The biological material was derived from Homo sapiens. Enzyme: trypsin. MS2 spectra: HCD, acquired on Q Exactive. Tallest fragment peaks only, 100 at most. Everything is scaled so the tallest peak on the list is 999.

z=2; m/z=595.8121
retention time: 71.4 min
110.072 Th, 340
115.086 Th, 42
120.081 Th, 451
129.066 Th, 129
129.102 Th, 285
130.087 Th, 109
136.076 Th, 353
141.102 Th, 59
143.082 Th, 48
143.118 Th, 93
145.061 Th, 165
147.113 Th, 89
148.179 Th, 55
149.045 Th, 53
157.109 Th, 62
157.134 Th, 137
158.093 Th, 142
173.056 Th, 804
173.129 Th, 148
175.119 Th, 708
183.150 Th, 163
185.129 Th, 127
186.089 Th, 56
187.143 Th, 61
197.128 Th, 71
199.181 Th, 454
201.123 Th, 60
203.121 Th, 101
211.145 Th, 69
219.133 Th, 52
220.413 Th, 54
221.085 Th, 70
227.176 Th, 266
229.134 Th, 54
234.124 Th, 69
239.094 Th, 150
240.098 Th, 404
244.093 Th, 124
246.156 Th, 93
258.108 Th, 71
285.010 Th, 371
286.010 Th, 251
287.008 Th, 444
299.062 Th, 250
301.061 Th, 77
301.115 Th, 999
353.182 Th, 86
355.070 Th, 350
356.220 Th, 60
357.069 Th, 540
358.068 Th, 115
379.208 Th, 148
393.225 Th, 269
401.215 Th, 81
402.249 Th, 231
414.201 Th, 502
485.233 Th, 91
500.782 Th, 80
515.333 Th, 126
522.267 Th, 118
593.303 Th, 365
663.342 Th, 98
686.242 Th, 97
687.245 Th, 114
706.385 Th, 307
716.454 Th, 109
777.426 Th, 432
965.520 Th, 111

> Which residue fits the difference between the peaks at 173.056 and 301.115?
The residue mass of glutamine (Q) is 128.059, which matches the gap of 128.059.

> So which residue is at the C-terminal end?
Arginine, R.

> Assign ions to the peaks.
immonium F (120.081), a1 (145.061), y1-18 (157.109), int. LA-28 (157.134), y1-17 (158.093), b1 (173.056), y1 (175.119), int. LA (185.129), y2 (246.156), b2 (301.115), y3 (393.225), b3 (414.201), b4 (485.233), y9-18^2 (500.782), y4 (522.267), y5 (593.303), y6 (706.385), y7 (777.426)

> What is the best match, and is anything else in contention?
(carb)-EQLAIAEFAR (prob. 0.90)

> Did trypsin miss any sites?
Count: 0.